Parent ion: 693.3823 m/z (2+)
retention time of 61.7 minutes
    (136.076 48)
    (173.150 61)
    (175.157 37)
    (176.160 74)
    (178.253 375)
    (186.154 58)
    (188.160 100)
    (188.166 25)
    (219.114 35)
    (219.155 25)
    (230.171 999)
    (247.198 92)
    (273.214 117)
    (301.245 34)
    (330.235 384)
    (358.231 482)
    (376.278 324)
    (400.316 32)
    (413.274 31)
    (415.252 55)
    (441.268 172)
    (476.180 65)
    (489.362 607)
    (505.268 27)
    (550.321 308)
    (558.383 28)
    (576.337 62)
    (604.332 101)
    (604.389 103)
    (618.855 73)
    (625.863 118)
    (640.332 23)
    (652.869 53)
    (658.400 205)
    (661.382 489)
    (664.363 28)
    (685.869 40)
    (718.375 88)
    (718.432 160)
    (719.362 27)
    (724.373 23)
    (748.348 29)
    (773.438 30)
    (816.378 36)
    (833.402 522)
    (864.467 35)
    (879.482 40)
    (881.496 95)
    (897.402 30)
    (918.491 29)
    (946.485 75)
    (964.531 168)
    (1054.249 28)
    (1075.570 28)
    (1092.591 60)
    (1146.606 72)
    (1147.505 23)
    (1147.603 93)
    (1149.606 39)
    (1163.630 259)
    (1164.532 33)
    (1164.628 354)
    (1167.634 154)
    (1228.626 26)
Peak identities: 376.278 y1; 489.362 y2; 604.389 y3; 718.432 y4; 881.496 y5; 358.231 b1; 505.268 b2; 897.402 b5; 864.467 y5-NH3; 964.531 y6-CH4SO; 441.268 b2-CH4SO; 604.332 b3-CH4SO; 718.375 b4-CH4SO; 833.402 b5-CH4SO; 946.485 b6-CH4SO; 330.235 a1; 640.332 a3; 661.382 precursor-CH4SO++; 136.076 imm. Y; 230.171 cleaved tag
Match: (+229.16)-QM(+15.99)YNDIK(+229.16) 0.99
PTMs: a TMT 6/10/11-plex tag on the N-terminus, oxidation on M2 and a TMT 6/10/11-plex tag on K7; Chemical formula: C55[13C]8H102N12[15N]2O18S; Precursor mass error: +5.3 ppm; Share of listed intensity explained: 58%; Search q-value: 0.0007; Protein match: ATPase (Dhaf_4874, B8G0D2); Location: 70-76

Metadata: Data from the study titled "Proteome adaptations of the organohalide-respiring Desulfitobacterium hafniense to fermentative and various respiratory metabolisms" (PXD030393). Material from Desulfitobacterium hafniense DCB-2 was analysed. Conditions of this sample: strain: DCB-2; material: cells; extract: OFF-Gel peptide fraction; fraction: 07. Proteolysis was carried out with trypsin. Instrument used: Orbitrap Fusion Lumos. Fragmentation used: HCD.